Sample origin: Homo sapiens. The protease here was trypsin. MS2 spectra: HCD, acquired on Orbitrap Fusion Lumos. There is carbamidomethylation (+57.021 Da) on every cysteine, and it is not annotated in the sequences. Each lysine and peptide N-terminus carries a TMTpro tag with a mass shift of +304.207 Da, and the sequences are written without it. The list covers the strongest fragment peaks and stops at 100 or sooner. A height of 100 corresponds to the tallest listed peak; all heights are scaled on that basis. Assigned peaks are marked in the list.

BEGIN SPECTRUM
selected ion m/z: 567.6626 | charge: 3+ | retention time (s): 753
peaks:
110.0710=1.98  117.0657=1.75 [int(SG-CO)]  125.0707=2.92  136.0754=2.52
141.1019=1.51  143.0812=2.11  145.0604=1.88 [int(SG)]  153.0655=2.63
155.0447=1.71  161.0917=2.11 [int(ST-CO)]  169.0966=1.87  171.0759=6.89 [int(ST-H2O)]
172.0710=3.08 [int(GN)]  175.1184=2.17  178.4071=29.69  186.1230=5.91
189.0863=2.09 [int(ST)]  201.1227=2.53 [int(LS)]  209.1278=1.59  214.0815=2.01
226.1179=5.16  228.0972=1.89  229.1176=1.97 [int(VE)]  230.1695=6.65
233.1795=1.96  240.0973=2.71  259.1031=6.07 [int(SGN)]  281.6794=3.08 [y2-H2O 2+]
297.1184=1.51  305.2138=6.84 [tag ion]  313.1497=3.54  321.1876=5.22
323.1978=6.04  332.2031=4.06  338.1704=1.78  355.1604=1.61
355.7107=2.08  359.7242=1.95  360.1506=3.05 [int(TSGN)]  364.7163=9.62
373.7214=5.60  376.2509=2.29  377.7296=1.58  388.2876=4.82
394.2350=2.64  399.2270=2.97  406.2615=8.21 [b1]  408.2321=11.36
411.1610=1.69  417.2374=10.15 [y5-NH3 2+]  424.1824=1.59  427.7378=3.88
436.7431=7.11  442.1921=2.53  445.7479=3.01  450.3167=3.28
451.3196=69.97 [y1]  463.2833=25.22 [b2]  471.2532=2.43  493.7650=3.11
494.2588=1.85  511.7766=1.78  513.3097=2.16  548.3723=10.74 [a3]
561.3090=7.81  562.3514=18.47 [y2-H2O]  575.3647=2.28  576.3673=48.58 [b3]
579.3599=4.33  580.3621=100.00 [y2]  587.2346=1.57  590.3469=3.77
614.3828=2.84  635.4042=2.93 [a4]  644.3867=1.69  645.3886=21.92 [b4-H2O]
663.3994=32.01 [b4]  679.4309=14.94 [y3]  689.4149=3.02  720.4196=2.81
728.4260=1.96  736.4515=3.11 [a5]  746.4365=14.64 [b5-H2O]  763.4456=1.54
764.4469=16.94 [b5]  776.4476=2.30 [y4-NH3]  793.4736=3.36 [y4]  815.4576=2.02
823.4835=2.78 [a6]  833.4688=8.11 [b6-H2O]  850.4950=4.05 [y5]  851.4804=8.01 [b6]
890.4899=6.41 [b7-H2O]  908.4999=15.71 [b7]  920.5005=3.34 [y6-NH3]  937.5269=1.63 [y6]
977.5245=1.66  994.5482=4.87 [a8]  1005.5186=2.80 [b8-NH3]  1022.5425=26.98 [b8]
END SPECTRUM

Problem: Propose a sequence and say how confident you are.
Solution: TGLSTSGNVEK (prob. 0.99)